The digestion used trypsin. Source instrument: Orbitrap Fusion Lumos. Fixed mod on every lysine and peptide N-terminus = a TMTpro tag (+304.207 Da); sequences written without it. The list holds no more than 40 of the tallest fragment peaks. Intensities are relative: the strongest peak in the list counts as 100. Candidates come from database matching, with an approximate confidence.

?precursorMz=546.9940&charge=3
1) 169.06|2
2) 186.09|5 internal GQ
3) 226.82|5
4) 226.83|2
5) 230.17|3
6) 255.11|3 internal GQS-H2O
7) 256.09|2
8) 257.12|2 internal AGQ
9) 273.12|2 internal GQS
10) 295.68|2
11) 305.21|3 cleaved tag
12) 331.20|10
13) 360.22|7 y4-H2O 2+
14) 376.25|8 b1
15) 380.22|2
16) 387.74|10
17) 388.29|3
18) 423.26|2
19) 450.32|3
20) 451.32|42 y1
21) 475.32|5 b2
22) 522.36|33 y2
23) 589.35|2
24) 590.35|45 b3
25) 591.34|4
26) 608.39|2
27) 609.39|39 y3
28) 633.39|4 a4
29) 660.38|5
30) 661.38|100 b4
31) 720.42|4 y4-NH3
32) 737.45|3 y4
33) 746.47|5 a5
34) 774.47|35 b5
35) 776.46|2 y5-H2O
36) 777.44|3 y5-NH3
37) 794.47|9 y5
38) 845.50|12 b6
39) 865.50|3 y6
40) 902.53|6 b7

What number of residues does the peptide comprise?
11 residues.

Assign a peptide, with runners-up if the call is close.
AVDALAGQSAK (0.99)

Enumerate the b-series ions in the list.
b1, b2, b3, b4, b5, b6 and b7.

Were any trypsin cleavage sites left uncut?
None present.

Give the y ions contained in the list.
y1, y2, y3, y4, y5 and y6.

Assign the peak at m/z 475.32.
The signal at m/z 475.32 is annotated b2: the first 2 residues (AV), charge 1+.